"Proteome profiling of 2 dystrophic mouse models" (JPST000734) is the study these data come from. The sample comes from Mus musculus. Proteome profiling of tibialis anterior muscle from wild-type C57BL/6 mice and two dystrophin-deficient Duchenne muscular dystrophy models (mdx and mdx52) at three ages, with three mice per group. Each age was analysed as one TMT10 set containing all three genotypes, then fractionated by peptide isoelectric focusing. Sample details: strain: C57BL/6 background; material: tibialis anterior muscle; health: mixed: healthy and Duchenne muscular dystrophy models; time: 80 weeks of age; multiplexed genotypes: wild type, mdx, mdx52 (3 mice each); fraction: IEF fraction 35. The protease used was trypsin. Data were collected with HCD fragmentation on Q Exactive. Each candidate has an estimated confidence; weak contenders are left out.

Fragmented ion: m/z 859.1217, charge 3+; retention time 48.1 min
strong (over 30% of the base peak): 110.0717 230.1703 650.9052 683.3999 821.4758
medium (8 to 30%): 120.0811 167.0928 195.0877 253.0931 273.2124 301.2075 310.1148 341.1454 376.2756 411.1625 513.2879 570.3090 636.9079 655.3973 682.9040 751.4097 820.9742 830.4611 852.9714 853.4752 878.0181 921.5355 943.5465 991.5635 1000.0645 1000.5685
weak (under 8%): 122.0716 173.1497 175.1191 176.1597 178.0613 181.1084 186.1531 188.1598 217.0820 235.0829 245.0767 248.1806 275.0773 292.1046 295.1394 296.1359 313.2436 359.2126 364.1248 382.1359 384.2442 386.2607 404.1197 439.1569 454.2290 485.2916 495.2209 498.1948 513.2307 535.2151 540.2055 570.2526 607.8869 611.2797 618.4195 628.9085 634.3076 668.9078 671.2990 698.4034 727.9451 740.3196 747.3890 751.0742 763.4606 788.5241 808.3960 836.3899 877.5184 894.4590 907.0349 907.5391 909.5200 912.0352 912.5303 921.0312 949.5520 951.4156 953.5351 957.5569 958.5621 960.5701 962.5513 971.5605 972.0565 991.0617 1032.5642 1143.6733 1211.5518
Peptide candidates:
  (+229.16)-AM(+15.99)EGIFIK(+229.16)PGADLSTGHDEL [0.99]
Modifications: a TMT 6/10/11-plex tag on the N-terminus, oxidation on M2 and a TMT 6/10/11-plex tag on K8; Theoretical neutral mass: 2574.3405 Da; Error: +1.1 ppm; Explained intensity: 48%; Cleavages seen: 10 of 19; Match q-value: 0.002
Fragment assignments:
m/z 110.0717: immonium H
m/z 120.0811: immonium F
m/z 230.1703: whole tag
m/z 273.2124: a1
m/z 296.1359: internal TGH
m/z 301.2075: b1
m/z 310.1148: internal GHD
m/z 341.1454: internal PGAD
m/z 364.1248: internal HDE-H2O
m/z 382.1359: internal HDE
m/z 384.2442: b2-CH4SO
m/z 411.1625: internal TGHD
m/z 439.1569: internal GHDE
m/z 454.2290: internal PGADL
m/z 495.2209: y4-H2O
m/z 513.2307: y4
m/z 513.2879: b3-CH4SO
m/z 570.2526: y5
m/z 570.3090: b4-CH4SO
m/z 618.4195: internal FIK(+229.16)
m/z 634.3076: b4
m/z 671.2990: y6
m/z 682.9040: b8^2+
m/z 683.3999: b8^2+ 13C
m/z 740.3196: y7-H2O
m/z 747.3890: b5
m/z 830.4611: b6-CH4SO
m/z 852.9714: b12^2+
m/z 853.4752: b12^2+ 13C
m/z 894.4590: b6
m/z 909.5200: b13^2+
m/z 943.5465: b7-CH4SO
m/z 1211.5518: y12